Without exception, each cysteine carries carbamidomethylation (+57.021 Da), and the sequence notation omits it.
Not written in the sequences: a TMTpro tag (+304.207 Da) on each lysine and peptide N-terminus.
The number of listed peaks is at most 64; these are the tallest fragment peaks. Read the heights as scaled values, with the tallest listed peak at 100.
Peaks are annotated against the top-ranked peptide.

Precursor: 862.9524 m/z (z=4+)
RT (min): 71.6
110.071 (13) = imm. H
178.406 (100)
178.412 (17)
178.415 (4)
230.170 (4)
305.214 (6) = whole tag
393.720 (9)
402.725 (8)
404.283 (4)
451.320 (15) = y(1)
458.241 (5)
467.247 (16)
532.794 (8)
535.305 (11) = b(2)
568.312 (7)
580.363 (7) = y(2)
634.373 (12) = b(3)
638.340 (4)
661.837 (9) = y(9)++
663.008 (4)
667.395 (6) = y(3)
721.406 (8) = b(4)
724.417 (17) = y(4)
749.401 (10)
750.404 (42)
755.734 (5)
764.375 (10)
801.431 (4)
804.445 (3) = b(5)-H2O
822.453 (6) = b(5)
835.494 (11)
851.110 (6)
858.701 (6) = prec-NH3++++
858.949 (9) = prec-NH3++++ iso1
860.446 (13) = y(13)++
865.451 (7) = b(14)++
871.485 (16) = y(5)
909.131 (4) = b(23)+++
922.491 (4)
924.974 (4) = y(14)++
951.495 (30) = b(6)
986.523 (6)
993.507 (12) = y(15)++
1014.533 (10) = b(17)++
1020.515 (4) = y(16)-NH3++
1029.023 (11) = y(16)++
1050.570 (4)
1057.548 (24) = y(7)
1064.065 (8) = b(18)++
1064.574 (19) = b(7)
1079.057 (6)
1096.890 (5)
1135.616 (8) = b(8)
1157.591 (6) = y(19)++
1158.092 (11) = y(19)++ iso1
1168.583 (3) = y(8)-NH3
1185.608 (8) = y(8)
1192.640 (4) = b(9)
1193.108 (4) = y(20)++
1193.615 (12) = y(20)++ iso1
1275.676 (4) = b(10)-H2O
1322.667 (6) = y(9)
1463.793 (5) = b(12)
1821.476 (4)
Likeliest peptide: TEVSTELAGTVAHELQGVHQGEFGSEK
Confidence: 0.99
Formula: C137[13C]14H240N36[15N]4O51 | Calculated mass: 3447.7767 Da | Share of listed intensity explained: 54% | Cleavages seen: 21 of 26 | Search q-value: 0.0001 | Protein: Pericentrin (PCNT, O95613) | Location: 1036-1062 | Order not shown by the fragments: T1-E2, T10-V11, L15-G17, G21-E22

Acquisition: Sample species: Homo sapiens. Cleavage enzyme: trypsin. Acquisition: HCD on Orbitrap Fusion Lumos.